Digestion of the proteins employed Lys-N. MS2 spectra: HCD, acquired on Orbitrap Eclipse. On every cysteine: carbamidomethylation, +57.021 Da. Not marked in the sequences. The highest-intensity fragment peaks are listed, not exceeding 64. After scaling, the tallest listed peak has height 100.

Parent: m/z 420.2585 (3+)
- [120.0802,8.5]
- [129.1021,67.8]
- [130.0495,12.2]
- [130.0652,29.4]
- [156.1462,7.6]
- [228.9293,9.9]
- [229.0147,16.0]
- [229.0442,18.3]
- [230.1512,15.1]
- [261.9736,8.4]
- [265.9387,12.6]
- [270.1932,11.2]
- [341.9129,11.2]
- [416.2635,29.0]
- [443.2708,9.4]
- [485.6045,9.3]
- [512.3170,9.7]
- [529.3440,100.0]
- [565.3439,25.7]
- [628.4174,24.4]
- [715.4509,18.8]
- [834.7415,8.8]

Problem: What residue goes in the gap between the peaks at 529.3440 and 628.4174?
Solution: The residue matching the gap of 99.0734 is valine (V), residue mass 99.0684.

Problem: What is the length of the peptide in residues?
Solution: Number of residues: 10.

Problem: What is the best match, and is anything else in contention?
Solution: KKWTSVIRLQ [confident, 99%]

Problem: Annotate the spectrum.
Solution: 129.1021: b2++, 130.0495: y1-NH3, 270.1932: int. IR, 416.2635: y3, 443.2708: b3, 512.3170: y4-NH3, 529.3440: y4, 628.4174: y5, 715.4509: y6

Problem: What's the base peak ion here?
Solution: m/z 529.3440 is labelled y4, which refers to the last 4 residues (IRLQ), charge 1+.

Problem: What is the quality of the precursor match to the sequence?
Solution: The mass error is -1.6 ppm, as the calculated m/z is 420.2592.